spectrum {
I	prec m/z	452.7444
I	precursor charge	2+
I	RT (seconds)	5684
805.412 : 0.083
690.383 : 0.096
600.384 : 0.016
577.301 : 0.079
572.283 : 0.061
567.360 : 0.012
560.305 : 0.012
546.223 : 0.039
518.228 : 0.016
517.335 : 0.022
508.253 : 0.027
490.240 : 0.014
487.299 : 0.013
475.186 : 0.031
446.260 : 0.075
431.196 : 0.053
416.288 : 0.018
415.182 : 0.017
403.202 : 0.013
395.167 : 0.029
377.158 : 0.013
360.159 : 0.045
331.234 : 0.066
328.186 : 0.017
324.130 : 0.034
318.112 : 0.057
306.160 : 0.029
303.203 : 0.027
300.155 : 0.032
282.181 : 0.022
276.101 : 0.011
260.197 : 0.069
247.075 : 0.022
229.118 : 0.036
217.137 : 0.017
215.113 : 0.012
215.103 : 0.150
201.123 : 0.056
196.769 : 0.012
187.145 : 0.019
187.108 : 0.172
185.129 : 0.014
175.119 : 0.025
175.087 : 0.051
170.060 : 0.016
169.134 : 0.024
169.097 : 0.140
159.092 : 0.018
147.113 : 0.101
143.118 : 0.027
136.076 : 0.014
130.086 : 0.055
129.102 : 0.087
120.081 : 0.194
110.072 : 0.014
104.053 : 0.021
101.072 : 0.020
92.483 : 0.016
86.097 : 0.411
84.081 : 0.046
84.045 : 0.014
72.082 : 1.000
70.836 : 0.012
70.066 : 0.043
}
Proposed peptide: VDLMDALK, 99%
Modifications: none | Chemical formula: C39H69N9O13S | Intensity explained: 72% | Bonds covered: 7 of 7 | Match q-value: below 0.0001 | From protein: F-actin-capping protein subunit beta (capzb, A0A8C4EBM5) | Neutral mass: 903.474 Da | Residues whose order the peaks leave open: none
Assigned peaks:
72.082 Imm-V
84.081 Imm-K-NH3
86.097 Imm-L/I
104.053 Imm-M
129.102 y1-H2O
130.086 y1-NH3
147.113 y1
185.129 int. AL
187.108 a2
201.123 int. DL-CO
215.103 b2
229.118 int. DL
247.075 int. MD
260.197 y2
300.155 int. DAL
318.112 int. MDA
328.186 b3
331.234 y3
360.159 int. DLM
431.196 int. LMDA
446.260 y4
475.186 int. DLMD
577.301 y5
690.383 y6
805.412 y7

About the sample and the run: The analysed material came from Dicentrarchus labrax. The sample: material: liver; time: 85 days of feeding. The digest was prepared with trypsin. The mass spectrometer was Q Exactive.